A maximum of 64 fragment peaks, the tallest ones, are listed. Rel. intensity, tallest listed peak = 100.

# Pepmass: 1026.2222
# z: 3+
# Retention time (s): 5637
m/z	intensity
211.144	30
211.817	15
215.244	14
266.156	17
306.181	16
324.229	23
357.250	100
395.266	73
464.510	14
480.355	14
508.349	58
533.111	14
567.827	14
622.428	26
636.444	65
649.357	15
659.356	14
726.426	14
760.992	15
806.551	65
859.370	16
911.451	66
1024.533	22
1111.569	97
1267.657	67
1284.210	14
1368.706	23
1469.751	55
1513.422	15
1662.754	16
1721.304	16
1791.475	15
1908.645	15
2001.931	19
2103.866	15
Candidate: AVKPLIAIPTTAGTGSETTGVSIFDYEPLK - 90%
PTMs: none
Chemical formula: C140H226N32O45
Calculated mass: 3075.6380 Da
Mass error: +2.2 ppm
Intensity explained: 66%
Bond coverage: 10 of 29
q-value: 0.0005
Residues whose order the peaks leave open: A1-I6, A7-I8, P9-E17, G20-V21, F24-D25, Y26-E27, P28-K30
Ion assignments: 357.250 -> y3, 649.357 -> y5, 911.451 -> y7, 1024.533 -> y8, 1111.569 -> y9, 1267.657 -> y11, 1368.706 -> y12, 1469.751 -> y13, 622.428 -> b6, 806.551 -> b8, 395.266 -> b8-NH3 2+, 211.144 -> internal-PL, 324.229 -> internal-PLI, 508.349 -> internal-PLIAI

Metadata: The proteins underwent trypsin digestion. Acquisition instrument: Q Exactive.